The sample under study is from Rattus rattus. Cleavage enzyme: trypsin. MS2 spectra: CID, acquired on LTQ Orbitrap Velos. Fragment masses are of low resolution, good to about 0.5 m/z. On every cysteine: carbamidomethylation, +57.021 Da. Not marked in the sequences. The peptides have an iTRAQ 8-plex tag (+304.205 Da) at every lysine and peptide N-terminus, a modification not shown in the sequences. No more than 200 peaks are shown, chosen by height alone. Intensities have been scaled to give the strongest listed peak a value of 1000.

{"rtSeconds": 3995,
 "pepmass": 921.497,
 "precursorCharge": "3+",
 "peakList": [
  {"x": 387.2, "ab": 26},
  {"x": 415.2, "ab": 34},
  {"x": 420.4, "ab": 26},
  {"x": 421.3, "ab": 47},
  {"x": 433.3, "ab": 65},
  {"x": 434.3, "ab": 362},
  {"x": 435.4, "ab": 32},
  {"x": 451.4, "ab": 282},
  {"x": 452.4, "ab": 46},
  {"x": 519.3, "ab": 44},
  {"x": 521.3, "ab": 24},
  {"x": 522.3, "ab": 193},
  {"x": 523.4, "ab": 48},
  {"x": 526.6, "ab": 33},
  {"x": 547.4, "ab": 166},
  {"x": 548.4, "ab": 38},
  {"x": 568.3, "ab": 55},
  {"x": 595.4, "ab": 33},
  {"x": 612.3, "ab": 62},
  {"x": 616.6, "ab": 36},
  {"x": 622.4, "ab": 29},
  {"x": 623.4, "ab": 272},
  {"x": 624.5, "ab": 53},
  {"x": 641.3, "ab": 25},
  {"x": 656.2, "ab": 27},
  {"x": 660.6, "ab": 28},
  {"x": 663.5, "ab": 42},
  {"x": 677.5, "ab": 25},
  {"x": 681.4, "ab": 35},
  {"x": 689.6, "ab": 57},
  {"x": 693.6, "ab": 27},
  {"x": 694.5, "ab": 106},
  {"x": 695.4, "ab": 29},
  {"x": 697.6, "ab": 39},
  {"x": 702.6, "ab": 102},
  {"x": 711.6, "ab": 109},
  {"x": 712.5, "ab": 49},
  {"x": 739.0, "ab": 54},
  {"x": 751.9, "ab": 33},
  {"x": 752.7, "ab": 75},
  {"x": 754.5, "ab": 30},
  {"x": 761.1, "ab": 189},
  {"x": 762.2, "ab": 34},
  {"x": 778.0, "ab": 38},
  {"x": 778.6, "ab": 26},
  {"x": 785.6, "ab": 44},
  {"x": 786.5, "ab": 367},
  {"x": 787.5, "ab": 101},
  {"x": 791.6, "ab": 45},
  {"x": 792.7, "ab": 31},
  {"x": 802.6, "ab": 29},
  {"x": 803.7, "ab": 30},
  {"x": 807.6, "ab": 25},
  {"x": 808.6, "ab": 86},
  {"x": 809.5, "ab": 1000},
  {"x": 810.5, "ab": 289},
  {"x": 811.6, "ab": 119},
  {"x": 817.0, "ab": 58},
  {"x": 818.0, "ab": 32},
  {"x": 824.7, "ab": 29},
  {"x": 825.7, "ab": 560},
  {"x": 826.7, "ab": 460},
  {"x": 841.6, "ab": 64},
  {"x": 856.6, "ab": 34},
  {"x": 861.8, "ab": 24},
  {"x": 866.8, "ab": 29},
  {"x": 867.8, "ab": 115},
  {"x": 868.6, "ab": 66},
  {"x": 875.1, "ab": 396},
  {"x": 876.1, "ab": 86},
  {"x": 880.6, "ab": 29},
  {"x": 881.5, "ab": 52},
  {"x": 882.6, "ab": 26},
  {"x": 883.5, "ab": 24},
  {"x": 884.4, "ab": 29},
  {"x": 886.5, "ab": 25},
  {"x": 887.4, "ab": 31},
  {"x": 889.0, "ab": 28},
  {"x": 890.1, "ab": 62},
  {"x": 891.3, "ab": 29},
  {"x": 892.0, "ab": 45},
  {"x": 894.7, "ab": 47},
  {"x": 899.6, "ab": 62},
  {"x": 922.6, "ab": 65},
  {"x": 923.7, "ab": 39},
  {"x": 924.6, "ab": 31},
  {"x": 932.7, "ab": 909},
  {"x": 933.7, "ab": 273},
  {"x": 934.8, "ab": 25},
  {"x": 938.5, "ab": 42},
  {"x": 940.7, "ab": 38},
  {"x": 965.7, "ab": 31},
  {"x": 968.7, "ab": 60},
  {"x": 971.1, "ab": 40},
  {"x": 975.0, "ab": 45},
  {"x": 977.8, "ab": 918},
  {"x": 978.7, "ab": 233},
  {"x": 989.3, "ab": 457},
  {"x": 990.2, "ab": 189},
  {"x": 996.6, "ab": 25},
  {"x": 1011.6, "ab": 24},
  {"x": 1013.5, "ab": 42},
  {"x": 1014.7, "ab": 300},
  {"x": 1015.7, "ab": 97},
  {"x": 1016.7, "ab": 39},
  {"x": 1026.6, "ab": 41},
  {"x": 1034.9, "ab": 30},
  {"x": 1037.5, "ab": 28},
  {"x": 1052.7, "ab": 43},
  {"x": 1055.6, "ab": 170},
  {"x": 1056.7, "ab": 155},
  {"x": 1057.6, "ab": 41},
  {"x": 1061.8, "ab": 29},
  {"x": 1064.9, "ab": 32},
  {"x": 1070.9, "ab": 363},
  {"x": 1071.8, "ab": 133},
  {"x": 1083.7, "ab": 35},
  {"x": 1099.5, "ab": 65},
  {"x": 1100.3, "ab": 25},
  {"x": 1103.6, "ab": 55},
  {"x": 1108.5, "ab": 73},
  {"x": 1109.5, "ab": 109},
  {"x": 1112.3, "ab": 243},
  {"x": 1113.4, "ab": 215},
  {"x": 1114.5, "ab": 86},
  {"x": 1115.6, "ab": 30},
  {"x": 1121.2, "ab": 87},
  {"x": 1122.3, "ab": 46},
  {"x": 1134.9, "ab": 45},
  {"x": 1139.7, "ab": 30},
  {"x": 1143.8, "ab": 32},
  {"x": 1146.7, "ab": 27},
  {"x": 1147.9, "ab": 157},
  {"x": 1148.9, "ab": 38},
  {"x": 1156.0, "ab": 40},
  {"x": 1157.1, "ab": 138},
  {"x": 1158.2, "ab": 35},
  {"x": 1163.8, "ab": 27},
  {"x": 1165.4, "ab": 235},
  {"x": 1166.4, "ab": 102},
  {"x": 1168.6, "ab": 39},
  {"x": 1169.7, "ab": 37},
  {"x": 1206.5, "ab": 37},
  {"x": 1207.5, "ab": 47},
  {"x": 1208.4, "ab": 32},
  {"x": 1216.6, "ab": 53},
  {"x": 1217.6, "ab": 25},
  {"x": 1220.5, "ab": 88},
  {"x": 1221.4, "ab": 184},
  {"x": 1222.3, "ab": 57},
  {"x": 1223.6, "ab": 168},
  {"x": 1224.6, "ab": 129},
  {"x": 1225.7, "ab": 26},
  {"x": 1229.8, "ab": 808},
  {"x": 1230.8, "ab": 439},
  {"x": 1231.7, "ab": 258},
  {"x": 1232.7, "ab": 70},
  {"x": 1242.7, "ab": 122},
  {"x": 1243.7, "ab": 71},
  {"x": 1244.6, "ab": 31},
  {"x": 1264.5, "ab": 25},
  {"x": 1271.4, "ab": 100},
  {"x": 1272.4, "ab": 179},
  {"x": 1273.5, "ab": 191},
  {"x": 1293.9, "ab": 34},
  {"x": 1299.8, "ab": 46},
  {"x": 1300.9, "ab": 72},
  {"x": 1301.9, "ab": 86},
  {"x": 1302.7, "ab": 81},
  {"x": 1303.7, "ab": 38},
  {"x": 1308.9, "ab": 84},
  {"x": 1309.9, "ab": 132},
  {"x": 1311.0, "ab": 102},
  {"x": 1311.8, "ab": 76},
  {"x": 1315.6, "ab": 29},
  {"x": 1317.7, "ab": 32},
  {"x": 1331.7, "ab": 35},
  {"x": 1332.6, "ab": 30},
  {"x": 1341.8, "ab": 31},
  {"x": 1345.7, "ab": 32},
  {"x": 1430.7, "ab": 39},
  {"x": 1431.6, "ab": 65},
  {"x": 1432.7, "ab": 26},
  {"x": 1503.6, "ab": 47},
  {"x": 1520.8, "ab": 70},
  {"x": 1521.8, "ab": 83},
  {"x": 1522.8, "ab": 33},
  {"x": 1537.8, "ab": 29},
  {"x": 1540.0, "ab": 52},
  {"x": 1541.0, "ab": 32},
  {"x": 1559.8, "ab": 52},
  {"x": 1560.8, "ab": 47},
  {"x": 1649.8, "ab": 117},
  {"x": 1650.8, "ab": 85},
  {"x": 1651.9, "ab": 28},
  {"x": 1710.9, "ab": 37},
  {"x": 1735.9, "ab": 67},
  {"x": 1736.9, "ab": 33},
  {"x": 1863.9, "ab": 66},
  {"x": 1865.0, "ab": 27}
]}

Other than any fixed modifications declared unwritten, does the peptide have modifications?
No modification to report.

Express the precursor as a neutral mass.
The m/z less the proton mass (1.00728), all multiplied by 3, is 2761.469 Da.

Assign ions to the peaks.
451.4 = y1 | 522.3 = y2 | 623.4 = y3 | 786.5 = y4 | 899.6 = y5 | 1014.7 = y6 | 1242.7 = y8 | 1341.8 = y9 | 1540.0 = y11 | 1710.9 = y13 | 977.8 = y15^2 | 1165.4 = y18^2 | 434.3 = b1 | 547.4 = b2 | 694.5 = b3 | 809.5 = b4 | 1052.7 = b6 | 1109.5 = b7 | 1223.6 = b8 | 711.6 = b10^2 | 1520.8 = b11 | 761.1 = b11^2 | 1649.8 = b12 | 825.7 = b12^2 | 875.1 = b13^2 | 1863.9 = b14 | 932.7 = b14^2 | 989.3 = b15^2 | 1070.9 = b16^2 | 1121.2 = b17^2 | 996.6 = y6-18 | 702.6 = b10-18^2 | 1112.3 = b17-18^2 | 1147.9 = b18-18^2 | 435.4 = b1 M+1 | 452.4 = y1 M+1 | 523.4 = y2 M+1 | 548.4 = b2 M+1 | 624.5 = y3 M+1 | 695.4 = b3 M+1 | 787.5 = y4 M+1 | 810.5 = b4 M+1 | 1015.7 = y6 M+1 | 1224.6 = b8 M+1 | 1243.7 = y8 M+1 | 1541.0 = y11 M+1 | 1650.8 = b12 M+1 | 1865.0 = b14 M+1

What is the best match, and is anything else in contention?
{"EIFDSRGNPTVEVDLYTAK": "99%"}

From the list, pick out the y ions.
y1, y2, y3, y4, y5, y6, y8, y9, y11, y13, y15 and y18.

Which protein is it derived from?
Alpha-enolase (Eno1, P04764, Rattus norvegicus), residues 10 to 28; number of other genes with the same peptide: 2.